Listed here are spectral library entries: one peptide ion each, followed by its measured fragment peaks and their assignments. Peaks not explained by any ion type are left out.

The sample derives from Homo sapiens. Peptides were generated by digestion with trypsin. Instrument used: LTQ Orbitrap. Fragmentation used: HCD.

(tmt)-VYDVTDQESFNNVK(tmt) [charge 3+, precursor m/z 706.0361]
mz 120.0809 rel_int 42 label F immonium
mz 230.1706 rel_int 22 label intact tag
mz 345.1431 rel_int 10 label int. TDQ
mz 376.2762 rel_int 100 label y1+
mz 475.3445 rel_int 25 label y2+
mz 589.3879 rel_int 41 label y3+
mz 607.3287 rel_int 48 label b3+
mz 686.4052 rel_int 17 label y4-NH3+
mz 703.4307 rel_int 25 label y4+
mz 807.4448 rel_int 28 label b5+
mz 850.4998 rel_int 21 label y5+
mz 922.4704 rel_int 37 label b6+
mz 937.5291 rel_int 21 label y6+
mz 1050.5363 rel_int 13 label b7+
ID confidence: 0.99

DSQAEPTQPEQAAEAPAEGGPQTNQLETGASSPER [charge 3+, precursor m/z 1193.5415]
mz 101.0704 rel_int 28 label Q immonium
mz 169.0969 rel_int 17 label int. AP
mz 175.1183 rel_int 37 label y1+
mz 181.0969 rel_int 8 label int. PT-H2O
mz 199.1072 rel_int 8 label int. PT
mz 201.0871 rel_int 8 label int. AE
mz 226.1178 rel_int 20 label int. QP
mz 227.1021 rel_int 22 label int. EP
mz 283.1395 rel_int 7 label int. GPQ
mz 298.1394 rel_int 10 label int. AEP
mz 309.1555 rel_int 40 label int. PTQ-H2O
mz 311.1353 rel_int 7 label int. QAE-H2O
mz 313.1138 rel_int 22 label b3-H2O+
mz 315.1287 rel_int 7 label int. AEGG
mz 327.1656 rel_int 61 label int. PTQ
mz 329.1451 rel_int 10 label int. QAE
mz 331.1240 rel_int 32 label b3+
mz 355.1606 rel_int 69 label int. QPE
mz 384.1873 rel_int 24 label y3-NH3+
mz 401.2141 rel_int 65 label y3+
mz 402.1617 rel_int 47 label b4+
mz 426.1969 rel_int 25 label int. QAEP
mz 488.2465 rel_int 57 label y4+
mz 497.2343 rel_int 9 label int. PEQAA
mz 509.2325 rel_int 7 label int. PAEGGP
mz 513.1917 rel_int 14 label b5-H2O+
mz 531.2016 rel_int 40 label b5+
mz 553.2617 rel_int 9 label int. PTQPE
mz 575.2760 rel_int 52 label y5+
mz 626.2773 rel_int 29 label int. PEQAAE
mz 646.3132 rel_int 19 label y6+
mz 703.3362 rel_int 58 label y7+
mz 729.3022 rel_int 8 label b7+
mz 798.8768 rel_int 9 label y15-H2O++
mz 799.3751 rel_int 18 label y15-NH3++
mz 804.3827 rel_int 100 label y8+
mz 807.8851 rel_int 19 label y15++
mz 839.3486 rel_int 25 label b8-H2O+
mz 857.3624 rel_int 30 label b8+
mz 915.4114 rel_int 7 label y9-H2O+
mz 933.4265 rel_int 78 label y9+
mz 1004.9610 rel_int 7 label y20-NH3++
mz 1013.4734 rel_int 34 label y20++
mz 1046.5100 rel_int 80 label y10+
mz 1174.5652 rel_int 26 label y11+
mz 1288.6052 rel_int 41 label y12+
mz 1389.6478 rel_int 27 label y13+
mz 1614.7659 rel_int 8 label y15+
ID confidence: 0.99

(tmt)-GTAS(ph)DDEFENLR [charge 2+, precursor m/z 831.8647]
mz 102.0544 rel_int 4 label E immonium
mz 120.0805 rel_int 5 label F immonium
mz 175.1186 rel_int 9 label y1+
mz 230.1703 rel_int 10 label intact tag
mz 287.1912 rel_int 2 label b1+
mz 288.2023 rel_int 3 label y2+
mz 388.2379 rel_int 3 label b2+
mz 402.2448 rel_int 5 label y3+
mz 459.2771 rel_int 5 label b3+
mz 528.2966 rel_int 4 label b4-H3PO4+
mz 643.3240 rel_int 6 label b5-H3PO4+
mz 678.3540 rel_int 6 label y5+
mz 758.3497 rel_int 8 label b6-H3PO4+
mz 782.8738 rel_int 100 label prec-H3PO4++
mz 807.3976 rel_int 10 label y6+
mz 887.3912 rel_int 10 label b7-H3PO4+
mz 922.4250 rel_int 9 label y7+
mz 1037.4513 rel_int 3 label y8+
mz 1163.5001 rel_int 3 label b9-H3PO4+
ID confidence: 0.99

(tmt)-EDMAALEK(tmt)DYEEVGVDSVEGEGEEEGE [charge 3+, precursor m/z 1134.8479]
mz 148.0608 rel_int 19 label y1+
mz 187.0723 rel_int 69 label y2-H2O+
mz 205.0827 rel_int 22 label y2+
mz 230.1708 rel_int 19 label intact tag
mz 241.0829 rel_int 48 label int. EE-H2O
mz 259.0937 rel_int 48 label int. EE
mz 316.1141 rel_int 58 label y3-H2O+
mz 334.1256 rel_int 12 label y3+
mz 359.2122 rel_int 11 label b1+
mz 445.1581 rel_int 29 label y4-H2O+
mz 474.2409 rel_int 44 label b2+
mz 574.1999 rel_int 14 label y5-H2O+
mz 631.2211 rel_int 19 label y6-H2O+
mz 649.2315 rel_int 14 label y6+
mz 673.8741 rel_int 25 label b8++
mz 676.3200 rel_int 24 label b4+
mz 731.3871 rel_int 52 label b9++
mz 747.3568 rel_int 19 label b5+
mz 812.9151 rel_int 14 label b10++
mz 813.4185 rel_int 22 label b10++ 13C
mz 835.2964 rel_int 12 label y8+
mz 877.4417 rel_int 56 label b11++
mz 932.9554 rel_int 14 label b12-H2O++
mz 941.9617 rel_int 100 label b12++
mz 991.5010 rel_int 56 label b13++
mz 1020.0125 rel_int 58 label b14++
mz 1069.5385 rel_int 19 label b15++
mz 1070.0365 rel_int 35 label b15++ 13C
mz 1127.0579 rel_int 33 label b16++
mz 1161.5637 rel_int 12 label b17-H2O++
mz 1170.5713 rel_int 17 label b17++
mz 1211.1013 rel_int 14 label b18-H2O++
mz 1284.6183 rel_int 12 label b19++
mz 1377.6617 rel_int 12 label b21++
ID confidence: 0.99